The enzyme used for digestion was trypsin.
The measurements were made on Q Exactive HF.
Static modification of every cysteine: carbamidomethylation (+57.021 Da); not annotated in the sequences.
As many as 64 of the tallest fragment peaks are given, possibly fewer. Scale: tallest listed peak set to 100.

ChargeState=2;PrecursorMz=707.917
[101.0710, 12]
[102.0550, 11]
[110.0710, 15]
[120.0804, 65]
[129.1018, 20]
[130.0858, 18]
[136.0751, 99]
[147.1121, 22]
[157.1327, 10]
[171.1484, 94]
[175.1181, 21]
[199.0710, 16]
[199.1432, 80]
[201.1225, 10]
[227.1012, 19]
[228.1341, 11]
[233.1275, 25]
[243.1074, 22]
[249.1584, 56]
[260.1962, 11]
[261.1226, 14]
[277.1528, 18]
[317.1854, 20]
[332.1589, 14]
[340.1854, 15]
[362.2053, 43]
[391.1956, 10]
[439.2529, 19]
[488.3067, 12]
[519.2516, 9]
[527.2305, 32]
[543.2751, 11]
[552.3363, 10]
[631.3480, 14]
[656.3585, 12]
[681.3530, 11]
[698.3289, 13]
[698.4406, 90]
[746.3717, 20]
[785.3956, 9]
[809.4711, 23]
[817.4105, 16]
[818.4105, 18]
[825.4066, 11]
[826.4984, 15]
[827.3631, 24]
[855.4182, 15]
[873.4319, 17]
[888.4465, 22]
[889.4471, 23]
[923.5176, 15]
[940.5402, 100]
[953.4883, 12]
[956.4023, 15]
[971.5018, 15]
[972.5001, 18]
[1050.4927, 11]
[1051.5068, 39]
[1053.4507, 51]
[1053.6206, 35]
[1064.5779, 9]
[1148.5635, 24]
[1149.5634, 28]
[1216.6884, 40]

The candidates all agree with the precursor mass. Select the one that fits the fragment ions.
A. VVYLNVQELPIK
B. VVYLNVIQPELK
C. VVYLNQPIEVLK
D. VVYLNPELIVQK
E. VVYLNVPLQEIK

Choose C, VVYLNQPIEVLK. Matches (b and y ions) = 8 for A, 8 for B, 10 for C, 7 for D and 8 for E.

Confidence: high
Explained peaks: 940.5402 = y8; 136.0751 = imm. Y; 171.1484 = a2; 698.4406 = y6; 199.1432 = b2; 249.1584 = int(YL-28); 362.2053 = b3; 1216.6884 = y10; 1053.6206 = y9; 809.4711 = y7-17; 243.1074 = int(NQ); 147.1121 = y1; 129.1018 = y1-18; 439.2529 = int(PIEV); 130.0858 = y1-17; 277.1528 = int(YL); 340.1854 = int(PIE); 826.4984 = y7; 923.5176 = y8-17; 101.0710 = imm. Q; 488.3067 = y4; 260.1962 = y2; 102.0550 = imm. E; 228.1341 = int(LN); 552.3363 = int(PIEVL); 391.1956 = int(YLN); 519.2516 = int(YLNQ)
Likely interfering peptide: KGEDLLESVPYAADTIQNR (3+, m/z 707.03): 175.1181 = y1; 543.2751 = b5; 631.3480 = y5; 656.3585 = b6; 746.3717 = y6; 785.3956 = b7; 817.4105 = y7; 888.4465 = y8; 971.5018 = b9; 1051.5068 = y9; 1148.5635 = y10